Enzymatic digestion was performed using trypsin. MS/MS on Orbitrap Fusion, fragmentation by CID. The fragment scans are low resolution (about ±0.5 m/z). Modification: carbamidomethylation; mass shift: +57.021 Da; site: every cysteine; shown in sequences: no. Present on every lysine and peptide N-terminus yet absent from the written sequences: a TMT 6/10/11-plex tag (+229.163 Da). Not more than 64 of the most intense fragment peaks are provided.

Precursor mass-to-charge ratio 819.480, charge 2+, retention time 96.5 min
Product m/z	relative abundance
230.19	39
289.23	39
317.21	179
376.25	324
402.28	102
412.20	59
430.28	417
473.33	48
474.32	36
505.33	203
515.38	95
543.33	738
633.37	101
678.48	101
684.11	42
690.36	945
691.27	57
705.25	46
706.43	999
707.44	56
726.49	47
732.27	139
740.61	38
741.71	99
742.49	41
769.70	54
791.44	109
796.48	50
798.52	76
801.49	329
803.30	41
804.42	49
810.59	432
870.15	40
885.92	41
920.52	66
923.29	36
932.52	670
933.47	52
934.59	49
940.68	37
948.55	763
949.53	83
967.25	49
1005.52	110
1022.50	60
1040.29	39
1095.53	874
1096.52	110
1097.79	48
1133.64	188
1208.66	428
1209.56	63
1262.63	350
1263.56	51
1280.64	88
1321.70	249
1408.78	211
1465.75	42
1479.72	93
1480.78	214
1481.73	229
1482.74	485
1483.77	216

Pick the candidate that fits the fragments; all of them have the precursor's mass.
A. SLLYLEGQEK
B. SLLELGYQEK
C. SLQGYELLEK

A.

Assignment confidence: confident
Interpreted peaks: 289.23 (a1+), 317.21 (b1+), 376.25 (y1+), 402.28 (a2+), 412.20 (b2-H2O+), 430.28 (b2+), 505.33 (y2+), 515.38 (a3+), 543.33 (b3+), 633.37 (y3+), 678.48 (a4+), 690.36 (y4+), 691.27 (y4+ M+1), 706.43 (b4+), 707.44 (b4+ M+1), 791.44 (a5+), 801.49 (b5-H2O+), 810.59 (prec-H2O++), 920.52 (a6+), 932.52 (y6+), 933.47 (y6+ M+1), 948.55 (b6+), 949.53 (b6+ M+1), 1005.52 (b7+), 1095.53 (y7+), 1096.52 (y7+ M+1), 1133.64 (b8+), 1208.66 (y8+), 1209.56 (y8+ M+1), 1262.63 (b9+), 1263.56 (b9+ M+1), 1321.70 (y9+)